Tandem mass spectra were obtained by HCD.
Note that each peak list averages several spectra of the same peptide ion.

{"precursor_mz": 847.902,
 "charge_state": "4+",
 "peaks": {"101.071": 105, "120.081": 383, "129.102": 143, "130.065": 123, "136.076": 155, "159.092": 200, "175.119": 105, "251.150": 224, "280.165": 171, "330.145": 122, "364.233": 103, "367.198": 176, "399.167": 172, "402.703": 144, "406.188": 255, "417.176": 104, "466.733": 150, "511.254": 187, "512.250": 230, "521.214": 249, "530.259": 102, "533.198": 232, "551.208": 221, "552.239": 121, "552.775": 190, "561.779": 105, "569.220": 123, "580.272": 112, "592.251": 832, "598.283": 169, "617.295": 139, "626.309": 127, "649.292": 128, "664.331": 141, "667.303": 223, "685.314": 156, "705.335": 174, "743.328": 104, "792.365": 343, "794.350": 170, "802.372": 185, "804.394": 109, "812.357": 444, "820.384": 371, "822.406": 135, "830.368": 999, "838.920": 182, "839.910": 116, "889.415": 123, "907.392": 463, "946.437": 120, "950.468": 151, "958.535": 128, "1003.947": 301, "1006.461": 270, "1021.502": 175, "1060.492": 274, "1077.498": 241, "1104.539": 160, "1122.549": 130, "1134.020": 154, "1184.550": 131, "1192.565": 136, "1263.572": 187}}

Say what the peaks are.
y1 +R (175.119) | y3 +C(cam)A (406.188) | y4 +D (521.214) | y5 +A (592.251) | y6 +I (705.335) | y7 +S (792.365) | y8 +D (907.392) | y9 +V (1006.461) | y10 +A (1077.498) | y11 +W (1263.572) | y17++ (946.437) | y18++ +D (1003.947) | y19++ +I (1060.492) | y20++ +F (1134.020) | y21++ +T (1184.550) | b2 +LH (251.150) | b3 +I (364.233) | b6 +NAD (664.331) | b8 +GT (822.406) | b9 +Q (950.468) | b10 +A (1021.502) | b10++ (511.254) | b11 +T (1122.549) | b11++ (561.779) | b8-H2O (804.394) | b8-H2O++ (402.703) | b9-H2O++ (466.733) | b11-H2O (1104.539) | b11-H2O++ (552.775) | b12-H2O++ (626.309) | Q immonium (101.071) | F immonium (120.081) | W immonium (159.092)

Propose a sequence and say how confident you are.
LHINADGTQATFIDDAGEQKWAVDSIADC(cam)AR 99%

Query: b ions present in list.
b2, b3, b6, b8, b9, b10 and b11.